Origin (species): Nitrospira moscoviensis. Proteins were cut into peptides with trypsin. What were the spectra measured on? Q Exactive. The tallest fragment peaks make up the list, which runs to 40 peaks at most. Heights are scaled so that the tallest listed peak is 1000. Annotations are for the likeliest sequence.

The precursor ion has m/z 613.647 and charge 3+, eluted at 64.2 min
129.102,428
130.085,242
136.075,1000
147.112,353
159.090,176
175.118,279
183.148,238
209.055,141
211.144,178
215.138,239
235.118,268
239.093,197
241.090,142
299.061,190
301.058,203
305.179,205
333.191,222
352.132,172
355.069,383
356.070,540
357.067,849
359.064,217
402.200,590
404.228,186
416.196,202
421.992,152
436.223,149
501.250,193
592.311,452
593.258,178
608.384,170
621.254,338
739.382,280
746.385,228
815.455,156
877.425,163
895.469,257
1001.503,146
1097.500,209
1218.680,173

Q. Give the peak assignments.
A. 147.112 -> y1 +K; 305.179 -> y3 +SA; 436.223 -> y4 +M; 592.311 -> y6 +GV; 739.382 -> y7 +F; 895.469 -> y9 +GV; 1218.680 -> y12 +PLL; 621.254 -> b6; 416.196 -> b8++ +PL; 1001.503 -> b10 +LG; 501.250 -> b10++; 129.102 -> y1-H2O; 130.085 -> y1-NH3; 593.258 -> a6

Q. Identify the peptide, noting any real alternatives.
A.
  MGGTHHPLLGVFGVMSAK [very strong, 99%]

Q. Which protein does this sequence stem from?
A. Uncharacterized protein (NITMOv2_0737, A0A0K2G889), residues 379 to 396.

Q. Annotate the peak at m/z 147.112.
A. The m/z 147.112 peak is y1, meaning the last residue (K), charge 1+.

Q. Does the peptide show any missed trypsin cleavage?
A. No, none.

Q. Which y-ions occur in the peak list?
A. y1, y3, y4, y6, y7, y9 and y12.